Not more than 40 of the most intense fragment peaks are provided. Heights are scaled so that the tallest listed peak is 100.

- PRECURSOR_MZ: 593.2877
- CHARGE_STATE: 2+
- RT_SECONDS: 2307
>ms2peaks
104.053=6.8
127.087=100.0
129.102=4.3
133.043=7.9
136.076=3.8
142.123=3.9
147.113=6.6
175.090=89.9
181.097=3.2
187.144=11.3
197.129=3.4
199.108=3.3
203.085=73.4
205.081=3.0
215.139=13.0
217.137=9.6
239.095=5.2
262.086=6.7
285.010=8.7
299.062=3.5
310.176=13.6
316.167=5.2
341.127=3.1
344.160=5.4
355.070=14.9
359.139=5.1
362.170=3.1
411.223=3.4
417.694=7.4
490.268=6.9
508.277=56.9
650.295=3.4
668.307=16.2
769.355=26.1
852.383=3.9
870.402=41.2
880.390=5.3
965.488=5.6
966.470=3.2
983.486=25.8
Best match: AMLTTC[Carbamidomethyl]PTYK (99%)
Modified residues: carbamidomethylation on C6
Elemental formula: C51H84N12O16S2
Explained intensity: 72%
Bonds covered: 8 of 9
From protein: Uncharacterized protein (CHLRE_11g467721v5, A0A2K3D7U0)
Protein positions: 279-288
Protein's organism: Chlamydomonas reinhardtii
Observed mass: 1184.561 Da
Residues the ladder does not order: A1-M2
Marked peaks: 104.053 = M immonium, 129.102 = y(1)-H2O, 133.043 = C(cam) immonium, 136.076 = Y immonium, 147.113 = y(1), 175.090 = a(2), 181.097 = int. PT-H2O, 187.144 = int. LT-CO, 197.129 = int. LT-H2O, 199.108 = int. PT, 203.085 = b(2), 215.139 = int. LT, 262.086 = int. TC[Carbamidomethyl], 310.176 = y(2), 316.167 = b(3), 341.127 = int. TC[Carbamidomethyl]P-H2O, 344.160 = int. PTY-H2O, 359.139 = int. TC[Carbamidomethyl]P, 362.170 = int. PTY, 411.223 = y(3), 490.268 = y(4)-H2O, 508.277 = y(4), 650.295 = y(5)-H2O, 668.307 = y(5), 769.355 = y(6), 870.402 = y(7), 983.486 = y(8)

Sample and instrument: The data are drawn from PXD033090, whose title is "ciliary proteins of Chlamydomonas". Source species: Chlamydomonas reinhardtii. Sample details: strain: 21gr (CC-1690, mt+); genotype: wild type; material: cilia. The sample was digested using trypsin. MS/MS on Q Exactive HF, fragmentation by HCD.